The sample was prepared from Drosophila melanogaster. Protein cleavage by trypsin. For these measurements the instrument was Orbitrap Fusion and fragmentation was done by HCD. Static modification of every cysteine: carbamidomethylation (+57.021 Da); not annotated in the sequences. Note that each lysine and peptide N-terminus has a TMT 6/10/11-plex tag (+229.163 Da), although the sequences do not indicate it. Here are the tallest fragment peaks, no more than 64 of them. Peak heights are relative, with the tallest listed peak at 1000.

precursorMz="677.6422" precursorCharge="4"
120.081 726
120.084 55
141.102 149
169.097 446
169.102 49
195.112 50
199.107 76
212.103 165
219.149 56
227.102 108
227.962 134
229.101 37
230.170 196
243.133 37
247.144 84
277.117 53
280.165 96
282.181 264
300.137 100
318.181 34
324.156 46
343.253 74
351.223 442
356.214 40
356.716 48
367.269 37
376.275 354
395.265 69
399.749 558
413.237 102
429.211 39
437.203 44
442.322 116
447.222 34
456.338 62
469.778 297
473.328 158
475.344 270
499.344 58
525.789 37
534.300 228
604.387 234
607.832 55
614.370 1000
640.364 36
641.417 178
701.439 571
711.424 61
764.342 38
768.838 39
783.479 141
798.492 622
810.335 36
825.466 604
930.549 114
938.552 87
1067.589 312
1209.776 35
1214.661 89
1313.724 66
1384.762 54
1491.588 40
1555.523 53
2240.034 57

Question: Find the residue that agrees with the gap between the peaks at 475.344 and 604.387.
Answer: Gap: 129.043 | Match: glutamate (E) | Residue mass: 129.043

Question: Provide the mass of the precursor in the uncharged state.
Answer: It is 2706.540 Da, since (m/z − 1.00728) × 4 gives that value.

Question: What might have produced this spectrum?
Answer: LVGDPNLEFVAMPALLPPEVK
Match confidence: 99%

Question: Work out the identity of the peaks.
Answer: 376.275 (y1) | 475.344 (y2) | 604.387 (y3) | 701.439 (y4) | 351.223 (y4(2+)) | 798.492 (y5) | 399.749 (y5(2+)) | 343.253 (b1) | 442.322 (b2) | 499.344 (b3) | 614.370 (b4) | 711.424 (b5) | 825.466 (b6) | 938.552 (b7) | 1067.589 (b8) | 1214.661 (b9) | 1313.724 (b10) | 1384.762 (b11) | 141.102 (internal PA-CO) | 169.097 (internal PA) | 195.112 (internal PP) | 199.107 (internal PE-CO) | 212.103 (internal PN) | 219.149 (internal FV-CO) | 227.102 (internal PE) | 229.101 (internal MP) | 243.133 (internal LE) | 247.144 (internal FV) | 277.117 (internal EF) | 282.181 (internal PAL) | 300.137 (internal AMP) | 318.181 (internal FVA) | 324.156 (internal PPE) | 395.265 (internal PALL) | 447.222 (internal EFVA) | 120.081 (imm F) | 230.170 (tag ion)

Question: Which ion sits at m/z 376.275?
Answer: Identity of m/z 376.275: y1 - the last residue (K), charge 1+.

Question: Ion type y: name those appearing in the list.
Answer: y1, y2, y3, y4 and y5.